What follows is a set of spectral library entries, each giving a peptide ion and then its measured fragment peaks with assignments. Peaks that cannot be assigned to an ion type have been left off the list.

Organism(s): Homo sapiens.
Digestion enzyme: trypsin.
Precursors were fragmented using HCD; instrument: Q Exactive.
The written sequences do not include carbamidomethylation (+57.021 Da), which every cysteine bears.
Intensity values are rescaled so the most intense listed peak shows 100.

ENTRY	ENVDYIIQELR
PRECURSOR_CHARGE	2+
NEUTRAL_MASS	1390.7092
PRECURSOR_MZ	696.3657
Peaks
136.076 : 64 immonium Y;
175.119 : 47 y(1);
244.093 : 65 b(2);
288.203 : 55 y(2);
658.387 : 100 y(5);
771.466 : 48 y(6);
934.533 : 54 y(7)
END
Conf.: high

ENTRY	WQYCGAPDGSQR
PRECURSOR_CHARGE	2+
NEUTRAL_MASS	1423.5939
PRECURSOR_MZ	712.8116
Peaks
101.072 : 10 immonium Q;
136.076 : 27 immonium Y;
141.103 : 26 internal AP-CO;
159.092 : 100 immonium W;
169.098 : 14 internal AP;
175.120 : 33 y(1);
298.119 : 32 b(2)-NH3;
315.146 : 29 b(2);
447.233 : 82 y(4);
474.199 : 16 y(9)²⁺;
659.317 : 58 y(6);
787.367 : 27 y(8);
947.396 : 28 y(9);
1110.462 : 63 y(10);
1221.485 : 16 y(11)-NH3
END
Conf.: high